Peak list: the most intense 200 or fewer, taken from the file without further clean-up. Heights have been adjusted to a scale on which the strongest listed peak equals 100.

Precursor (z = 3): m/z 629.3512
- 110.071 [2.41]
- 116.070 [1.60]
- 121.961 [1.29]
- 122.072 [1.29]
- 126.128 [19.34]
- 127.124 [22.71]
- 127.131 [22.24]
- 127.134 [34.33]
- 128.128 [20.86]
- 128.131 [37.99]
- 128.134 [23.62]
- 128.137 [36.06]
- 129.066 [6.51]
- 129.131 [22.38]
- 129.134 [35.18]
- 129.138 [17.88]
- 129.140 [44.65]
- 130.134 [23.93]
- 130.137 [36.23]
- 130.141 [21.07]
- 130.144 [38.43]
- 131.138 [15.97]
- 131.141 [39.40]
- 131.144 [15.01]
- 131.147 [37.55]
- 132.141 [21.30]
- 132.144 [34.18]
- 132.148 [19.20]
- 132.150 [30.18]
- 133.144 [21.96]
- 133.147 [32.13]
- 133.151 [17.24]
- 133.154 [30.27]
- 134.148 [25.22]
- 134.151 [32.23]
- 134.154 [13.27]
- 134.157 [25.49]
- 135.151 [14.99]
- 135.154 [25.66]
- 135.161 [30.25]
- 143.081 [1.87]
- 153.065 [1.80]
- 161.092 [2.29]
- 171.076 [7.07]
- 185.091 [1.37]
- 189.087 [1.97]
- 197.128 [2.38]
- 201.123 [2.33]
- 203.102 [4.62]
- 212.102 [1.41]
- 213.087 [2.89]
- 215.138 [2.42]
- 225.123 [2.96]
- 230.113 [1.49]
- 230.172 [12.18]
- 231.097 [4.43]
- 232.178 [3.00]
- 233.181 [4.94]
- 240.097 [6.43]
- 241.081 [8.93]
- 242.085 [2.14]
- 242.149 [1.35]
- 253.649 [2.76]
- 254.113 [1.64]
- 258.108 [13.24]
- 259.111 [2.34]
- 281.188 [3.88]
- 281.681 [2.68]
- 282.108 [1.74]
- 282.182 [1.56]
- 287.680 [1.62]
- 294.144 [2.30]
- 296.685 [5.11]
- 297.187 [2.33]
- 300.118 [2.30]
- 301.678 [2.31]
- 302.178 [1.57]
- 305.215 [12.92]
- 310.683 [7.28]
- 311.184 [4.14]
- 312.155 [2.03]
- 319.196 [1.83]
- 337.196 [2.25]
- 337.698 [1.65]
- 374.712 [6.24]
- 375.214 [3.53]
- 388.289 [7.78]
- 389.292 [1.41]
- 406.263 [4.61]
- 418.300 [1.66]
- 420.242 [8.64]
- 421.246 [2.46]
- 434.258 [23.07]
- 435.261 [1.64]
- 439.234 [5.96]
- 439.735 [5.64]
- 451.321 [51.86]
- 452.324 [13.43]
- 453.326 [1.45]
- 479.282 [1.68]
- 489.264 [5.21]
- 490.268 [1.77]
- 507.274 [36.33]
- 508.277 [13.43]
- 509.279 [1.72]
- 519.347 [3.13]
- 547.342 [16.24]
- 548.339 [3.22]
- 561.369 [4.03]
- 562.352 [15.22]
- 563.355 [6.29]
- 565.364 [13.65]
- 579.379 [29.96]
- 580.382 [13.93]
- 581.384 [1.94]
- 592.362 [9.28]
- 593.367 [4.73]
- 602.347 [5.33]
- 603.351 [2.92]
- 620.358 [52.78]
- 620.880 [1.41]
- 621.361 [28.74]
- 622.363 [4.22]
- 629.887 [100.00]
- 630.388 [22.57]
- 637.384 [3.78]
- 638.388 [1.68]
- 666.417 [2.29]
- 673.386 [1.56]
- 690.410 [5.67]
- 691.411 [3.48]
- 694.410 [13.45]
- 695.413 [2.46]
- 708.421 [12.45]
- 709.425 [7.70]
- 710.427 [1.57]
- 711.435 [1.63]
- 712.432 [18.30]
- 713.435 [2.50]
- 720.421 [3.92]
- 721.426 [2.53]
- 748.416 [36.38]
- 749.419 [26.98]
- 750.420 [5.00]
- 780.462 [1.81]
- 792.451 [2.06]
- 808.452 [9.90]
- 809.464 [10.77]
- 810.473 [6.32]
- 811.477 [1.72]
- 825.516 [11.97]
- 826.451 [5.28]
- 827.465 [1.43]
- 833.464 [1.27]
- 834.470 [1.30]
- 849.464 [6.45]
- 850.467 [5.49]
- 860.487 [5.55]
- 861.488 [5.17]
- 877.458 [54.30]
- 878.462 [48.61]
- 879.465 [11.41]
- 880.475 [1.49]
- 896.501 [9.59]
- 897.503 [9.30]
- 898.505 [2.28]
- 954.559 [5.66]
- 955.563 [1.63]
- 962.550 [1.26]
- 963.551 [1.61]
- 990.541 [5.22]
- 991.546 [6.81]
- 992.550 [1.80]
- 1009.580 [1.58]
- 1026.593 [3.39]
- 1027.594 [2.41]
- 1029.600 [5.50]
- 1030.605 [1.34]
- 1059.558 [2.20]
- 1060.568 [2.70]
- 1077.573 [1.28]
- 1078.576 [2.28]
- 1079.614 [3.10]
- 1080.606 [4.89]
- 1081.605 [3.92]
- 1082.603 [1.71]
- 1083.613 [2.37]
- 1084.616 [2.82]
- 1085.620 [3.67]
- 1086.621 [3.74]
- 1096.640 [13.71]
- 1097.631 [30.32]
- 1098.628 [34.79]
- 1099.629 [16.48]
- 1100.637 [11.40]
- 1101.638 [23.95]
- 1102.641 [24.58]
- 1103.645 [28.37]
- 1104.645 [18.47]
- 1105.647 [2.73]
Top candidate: [+304.2071]-DSLQELSTEQK[+304.2071] (prob. 0.99)
Modifications: a TMTpro tag on the N-terminus and a TMTpro tag on K11
Formula: C68[13C]14H138N16[15N]4O29
Theoretical neutral mass: 1885.0290 Da
Precursor mass error: +1.5 ppm
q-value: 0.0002
Protein: Nuclear pore complex protein Nup88 (NUP88, Q99567)
Location: 436-446
Organism: Homo sapiens
Precursor neutral mass: 1885.032 Da
Fragment matches:
tag reporter	126.13
tag reporter	127.12
tag reporter	127.13
tag reporter	127.13
tag reporter	128.13
tag reporter	128.13
tag reporter	128.13
tag reporter	128.14
tag reporter	129.13
tag reporter	129.13
tag reporter	129.14
tag reporter	129.14
tag reporter	130.13
tag reporter	130.14
tag reporter	130.14
tag reporter	130.14
tag reporter	131.14
tag reporter	131.14
tag reporter	131.14
tag reporter	131.15
tag reporter	132.14
tag reporter	132.14
tag reporter	132.15
tag reporter	132.15
tag reporter	133.14
tag reporter	133.15
tag reporter	133.15
tag reporter	133.15
tag reporter	134.15
tag reporter	134.15
tag reporter	134.15
tag reporter	134.16
tag reporter	135.15
tag reporter	135.15
tag reporter	135.16
int ST-CO	161.09
int ST-H2O	171.08
int ST	189.09
int SL	201.12
int TE-CO	203.10
int TE-H2O	213.09
int QE-CO	230.11
int TE	231.10
int QE-H2O	240.10
int LQ	242.15
int QE	258.11
int QE 13C	259.11
y2-NH3++	281.68
y2-NH3++ 13C	282.18
whole tag	305.22
b1+	420.24
b1+ 13C	421.25
y1+	451.32
y1+ 13C	452.32
y1+ 13C2	453.33
a2+	479.28
b2-H2O+	489.26
b2-H2O+ 13C	490.27
b2+	507.27
b2+ 13C	508.28
b2+ 13C2	509.28
y2-H2O+	561.37
y2-NH3+	562.35
y2-NH3+ 13C	563.36
y2+	579.38
y2+ 13C	580.38
y2+ 13C2	581.38
a3+	592.36
a3+ 13C	593.37
b3-H2O+	602.35
b3-H2O+ 13C	603.35
b3+	620.36
b3+ 13C	621.36
b3+ 13C2	622.36
y3-H2O+	690.41
y3-H2O+ 13C	691.41
y3+	708.42
y3+ 13C	709.43
y3+ 13C2	710.43
a4+	720.42
a4+ 13C	721.43
b4+	748.42
b4+ 13C	749.42
b4+ 13C2	750.42
y4+	809.46
y4+ 13C	810.47
y4+ 13C2	811.48
a5+	849.46
a5+ 13C	850.47
b5+	877.46
b5+ 13C	878.46
b5+ 13C2	879.47
b5+ 13C3	880.48
y5+	896.50
y5+ 13C	897.50
y5+ 13C2	898.51
a6+	962.55
b6+	990.54
y6+	1009.58
b7-H2O+	1059.56
b7-H2O+ 13C	1060.57
b7+	1077.57

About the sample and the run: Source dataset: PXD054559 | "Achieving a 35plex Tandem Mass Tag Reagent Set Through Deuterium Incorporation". The sample was obtained from Homo sapiens. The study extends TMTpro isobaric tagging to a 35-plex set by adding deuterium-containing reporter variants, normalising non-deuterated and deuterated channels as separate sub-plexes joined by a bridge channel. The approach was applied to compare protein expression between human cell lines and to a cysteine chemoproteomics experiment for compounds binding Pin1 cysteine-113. The sample: material: cells. Protease: trypsin. For these spectra the fragmentation method was HCD.